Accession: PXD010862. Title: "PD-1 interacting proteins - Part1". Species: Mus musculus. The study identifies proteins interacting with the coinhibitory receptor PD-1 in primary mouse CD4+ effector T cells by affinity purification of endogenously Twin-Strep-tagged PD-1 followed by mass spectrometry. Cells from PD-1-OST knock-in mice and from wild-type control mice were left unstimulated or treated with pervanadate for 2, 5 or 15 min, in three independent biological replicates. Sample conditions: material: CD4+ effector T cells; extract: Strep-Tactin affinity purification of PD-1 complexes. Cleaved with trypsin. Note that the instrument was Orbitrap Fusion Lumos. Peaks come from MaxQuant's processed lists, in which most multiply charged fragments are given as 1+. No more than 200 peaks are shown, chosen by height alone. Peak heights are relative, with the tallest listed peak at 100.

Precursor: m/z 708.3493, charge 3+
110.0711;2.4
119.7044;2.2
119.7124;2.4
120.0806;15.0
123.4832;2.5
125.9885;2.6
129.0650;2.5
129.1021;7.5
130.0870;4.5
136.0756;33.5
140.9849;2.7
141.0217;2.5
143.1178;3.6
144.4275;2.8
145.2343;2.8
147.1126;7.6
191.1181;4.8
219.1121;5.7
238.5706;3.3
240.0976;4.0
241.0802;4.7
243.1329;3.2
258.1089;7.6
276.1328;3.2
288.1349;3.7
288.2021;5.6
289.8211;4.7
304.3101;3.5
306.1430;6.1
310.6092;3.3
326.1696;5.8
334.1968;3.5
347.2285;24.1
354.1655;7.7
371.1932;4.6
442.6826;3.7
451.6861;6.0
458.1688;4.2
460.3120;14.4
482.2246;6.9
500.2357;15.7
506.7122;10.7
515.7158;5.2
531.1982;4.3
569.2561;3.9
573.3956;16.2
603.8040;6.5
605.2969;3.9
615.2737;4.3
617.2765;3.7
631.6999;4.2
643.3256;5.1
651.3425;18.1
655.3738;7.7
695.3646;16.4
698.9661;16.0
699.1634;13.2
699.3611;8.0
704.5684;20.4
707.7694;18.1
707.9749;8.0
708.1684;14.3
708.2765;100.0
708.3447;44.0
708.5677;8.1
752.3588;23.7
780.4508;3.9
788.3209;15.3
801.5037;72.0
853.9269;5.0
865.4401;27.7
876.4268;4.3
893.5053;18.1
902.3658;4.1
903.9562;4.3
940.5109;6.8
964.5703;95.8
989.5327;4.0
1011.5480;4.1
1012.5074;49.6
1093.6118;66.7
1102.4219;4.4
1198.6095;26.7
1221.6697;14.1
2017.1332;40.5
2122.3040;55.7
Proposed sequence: QEIEC[Carbamidomethyl]QNQEYS[Formyl]LLLSIK [good]
Modifications: carbamidomethylation on C5 and formylation on S11 | Calculated monoisotopic mass: 2122.0252 Da | Precursor error: +0.4 ppm | Intensity explained: 41% | Backbone bonds with an ion: 12 of 16 | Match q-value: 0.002 | Residues whose order the peaks leave open: Q1-E2, C5-Q6, S11-L12, S15-I16
Explained peaks: y1 +K 147.1126 | y3 +SI 347.2285 | y4 +L 460.3120 | y5 +L 573.3956 | y7 +S[Formyl]L 801.5037 | y8 +Y 964.5703 | y9 +E 1093.6118 | y10 +Q 1221.6697 | b2 +QE 258.1089 | b3 +I 371.1932 | b4 +E 500.2357 | b6 +C[Carbamidomethyl]Q 788.3209 | b7 +N 902.3658 | y1-H2O 129.1021 | y1-NH3 130.0870 | b2-H2O 240.0976 | b2-NH3 241.0802 | b3-NH3 354.1655 | b4-H2O 482.2246 | precursor³⁺ 708.3447 | int EI 243.1329 | int C[Carbamidomethyl]QNQ 531.1982 | immonium Y 136.0756